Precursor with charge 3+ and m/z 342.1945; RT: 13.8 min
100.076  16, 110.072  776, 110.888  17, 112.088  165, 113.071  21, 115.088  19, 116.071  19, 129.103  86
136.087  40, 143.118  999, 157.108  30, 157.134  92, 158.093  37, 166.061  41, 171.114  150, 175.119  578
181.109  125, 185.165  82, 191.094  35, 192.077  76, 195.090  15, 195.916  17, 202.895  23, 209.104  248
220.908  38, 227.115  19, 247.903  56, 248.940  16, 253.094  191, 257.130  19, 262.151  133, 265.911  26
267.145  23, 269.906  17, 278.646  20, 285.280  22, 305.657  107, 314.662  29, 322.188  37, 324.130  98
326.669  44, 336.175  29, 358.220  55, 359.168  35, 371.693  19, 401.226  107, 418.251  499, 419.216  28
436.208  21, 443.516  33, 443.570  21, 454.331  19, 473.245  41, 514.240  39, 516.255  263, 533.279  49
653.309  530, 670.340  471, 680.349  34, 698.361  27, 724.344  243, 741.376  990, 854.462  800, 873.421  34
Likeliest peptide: AVIAHDSRR
Chance of being right: 99%
Mods: none | Elemental formula: C42H73N17O13 | Theoretical neutral mass: 1023.5574 Da | Precursor error: +4.2 ppm | Intensity explained: 84% | Bond coverage: 6 of 8 | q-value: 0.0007 | Protein: Phosphoglucomutase (HMPREF9195_01812, A0AA87NTH3) | Position in protein: 95-103 | Neutral mass: 1023.562 Da | Stretches of unproven order: A1-V2, S7-R8
Marked peaks:
143.12 → a2
741.38 → y6
854.46 → y7
110.07 → Imm-H
175.12 → y1
653.31 → y5-NH3
418.25 → y3
670.34 → y5
516.26 → y4-NH3
209.10 → internal AH
724.34 → y6-NH3
253.09 → internal HD
112.09 → Imm-R-NH3
171.11 → b2
181.11 → internal AH-CO
401.23 → y3-NH3
324.13 → internal AHD
533.28 → y4
326.67 → y5-H2O^2+
158.09 → y1-NH3
322.19 → internal IAH
359.17 → internal DSR
157.11 → y1-H2O
419.22 → y7-NH3^2+
267.15 → y4^2+

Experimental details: Conditions of this sample: organism: Treponema sp. T19; material: cell pellet. The digesting enzyme was trypsin. Source instrument: Q Exactive.